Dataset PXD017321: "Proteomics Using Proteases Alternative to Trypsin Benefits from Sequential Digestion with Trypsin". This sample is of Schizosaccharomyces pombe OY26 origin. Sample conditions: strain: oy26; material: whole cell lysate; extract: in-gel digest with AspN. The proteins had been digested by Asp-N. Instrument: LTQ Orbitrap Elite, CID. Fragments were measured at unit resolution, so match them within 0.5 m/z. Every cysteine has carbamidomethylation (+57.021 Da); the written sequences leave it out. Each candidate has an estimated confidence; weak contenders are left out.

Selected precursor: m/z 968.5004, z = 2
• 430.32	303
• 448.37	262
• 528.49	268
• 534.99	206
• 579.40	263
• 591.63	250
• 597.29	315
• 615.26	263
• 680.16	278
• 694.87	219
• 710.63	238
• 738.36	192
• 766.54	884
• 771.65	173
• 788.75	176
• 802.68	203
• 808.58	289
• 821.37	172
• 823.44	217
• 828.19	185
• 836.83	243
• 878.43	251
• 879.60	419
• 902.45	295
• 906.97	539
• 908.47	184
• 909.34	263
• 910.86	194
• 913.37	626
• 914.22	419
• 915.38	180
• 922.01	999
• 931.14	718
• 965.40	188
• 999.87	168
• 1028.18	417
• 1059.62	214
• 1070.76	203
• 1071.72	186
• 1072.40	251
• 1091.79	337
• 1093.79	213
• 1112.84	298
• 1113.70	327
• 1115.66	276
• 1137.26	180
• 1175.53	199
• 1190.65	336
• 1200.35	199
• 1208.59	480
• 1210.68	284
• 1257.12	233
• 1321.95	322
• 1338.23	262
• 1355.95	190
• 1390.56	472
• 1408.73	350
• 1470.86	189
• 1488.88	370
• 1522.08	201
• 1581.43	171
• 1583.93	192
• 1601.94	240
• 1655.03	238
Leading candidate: DVSLLSIDNGVFEVLATSG
Estimated confidence: very high, 99%
Modifications: none; Formula: C85H138N20O31; Theoretical neutral mass: 1934.9837 Da; Precursor error: +1.3 ppm; Explained intensity: 25%; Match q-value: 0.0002; Protein match: Endoplasmic reticulum chaperone BiP (bip1, P36604); Precursor neutral mass: 1934.986 Da; Stretches of unproven order: D1-L4, N9-V11, F12-V14, A16-G19
Matched peaks: y12 (1208.59), b14 (1488.88), y14 (1408.73), b11 (1113.70), y13 (1321.95), b6-H2O (597.29), b5 (528.49), b6 (615.26), y5 (448.37), b15 (1601.94), b16-H2O (1655.03), b7-H2O (710.63), y8 (823.44), y11 (1093.79), y15 (1522.08), b15-H2O (1583.93), b14-H2O (1470.86)